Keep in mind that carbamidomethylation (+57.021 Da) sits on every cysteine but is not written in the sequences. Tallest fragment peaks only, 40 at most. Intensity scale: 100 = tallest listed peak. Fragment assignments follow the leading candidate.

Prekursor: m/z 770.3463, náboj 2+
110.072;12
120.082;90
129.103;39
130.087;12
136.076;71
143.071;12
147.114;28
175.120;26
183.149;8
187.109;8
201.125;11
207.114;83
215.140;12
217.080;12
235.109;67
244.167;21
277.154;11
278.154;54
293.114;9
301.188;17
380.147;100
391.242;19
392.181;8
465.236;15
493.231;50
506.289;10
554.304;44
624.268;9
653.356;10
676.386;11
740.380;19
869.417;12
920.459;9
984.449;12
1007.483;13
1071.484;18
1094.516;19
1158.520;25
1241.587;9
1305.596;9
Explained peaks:
* 175.12 = y(1)
* 653.36 = y(5)
* 740.38 = y(6)
* 869.42 = y(7)
* 984.45 = y(8)
* 1071.48 = y(9)
* 1158.52 = y(10)
* 1305.60 = y(11)
* 235.11 = b(2)
* 676.39 = y(6)-CH4SO
* 920.46 = y(8)-CH4SO
* 1007.48 = y(9)-CH4SO
* 1094.52 = y(10)-CH4SO
* 1241.59 = y(11)-CH4SO
* 207.11 = a(2)
* 120.08 = imm F
ID: SFFSSDESFAM[Oxidation]IR (0.99)
Modifications: oxidation on M11
Calculated mass: 1538.6711 Da
Precursor mass error: +4.5 ppm
Matched intensity: 42%
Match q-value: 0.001
Protein match: Succinyl-CoA:3-ketoacid coenzyme A transferase 1, mitochondrial (OXCT1, P55809)
Residues: 378-390
Neutral mass: 1538.678 Da
Specificity: one end was not made by the enzyme
Residues whose order the peaks leave open: S1-F2, F9-I12

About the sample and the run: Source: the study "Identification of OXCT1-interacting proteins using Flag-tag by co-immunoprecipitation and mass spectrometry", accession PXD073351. Species: Homo sapiens. Recorded for this sample: strain: Huh7; material: cells; extract: Flag immunoprecipitate, in-gel trypsin digest. The proteins underwent trypsin digestion. Measured on Q Exactive HF-X (HCD).